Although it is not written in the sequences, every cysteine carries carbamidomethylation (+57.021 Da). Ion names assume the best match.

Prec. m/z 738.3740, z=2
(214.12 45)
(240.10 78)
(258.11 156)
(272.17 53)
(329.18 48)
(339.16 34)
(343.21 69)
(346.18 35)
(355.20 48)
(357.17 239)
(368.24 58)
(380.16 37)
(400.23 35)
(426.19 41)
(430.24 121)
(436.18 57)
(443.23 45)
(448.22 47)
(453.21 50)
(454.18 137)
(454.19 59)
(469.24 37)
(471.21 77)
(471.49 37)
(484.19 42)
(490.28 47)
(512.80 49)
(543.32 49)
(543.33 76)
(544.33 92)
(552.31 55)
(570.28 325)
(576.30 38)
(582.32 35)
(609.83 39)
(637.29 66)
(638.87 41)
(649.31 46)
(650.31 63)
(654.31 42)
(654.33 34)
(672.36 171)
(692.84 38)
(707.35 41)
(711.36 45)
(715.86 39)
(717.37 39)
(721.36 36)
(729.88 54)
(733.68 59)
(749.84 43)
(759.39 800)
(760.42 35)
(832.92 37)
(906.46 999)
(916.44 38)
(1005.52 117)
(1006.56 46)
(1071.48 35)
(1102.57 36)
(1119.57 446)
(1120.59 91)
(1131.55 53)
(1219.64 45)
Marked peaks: 214.12 (internal NV), 240.10 (b2-H2O+), 258.11 (b2+), 272.17 (y2+), 329.18 (a3+), 339.16 (b3-H2O+), 343.21 (y3+), 357.17 (b3+), 430.24 (y4+), 453.21 (b4-H2O+), 454.19 (b4-NH3+), 471.21 (b4+), 543.33 (y5+), 570.28 (b5+), 609.83 (y11++), 672.36 (y6+), 717.37 (b6+), 759.39 (y7+), 906.46 (y8+), 1005.52 (y9+), 1119.57 (y10+)
Call: (ac)-TNVNVFSELSAPR
Assignment confidence: very likely
Alternatives: nothing close
Error: -5.5 ppm
Matched intensity: 66%
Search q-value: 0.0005
Protein match: Retinoic acid-induced protein 3 (GPRC5A, Q8NFJ5)
Measured neutral mass: 1474.733 Da
Order taken from the database: T1-N2, P12-R13

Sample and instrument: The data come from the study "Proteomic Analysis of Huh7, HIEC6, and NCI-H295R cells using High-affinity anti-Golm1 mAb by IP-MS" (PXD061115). The sample was sourced from Homo sapiens. Recorded for this sample: strain: HIEC-6; treatment: control IgG pull-down; extract: immunoprecipitation. Digestion was done with trypsin. The data come from Bruker Daltonics timsTOF series.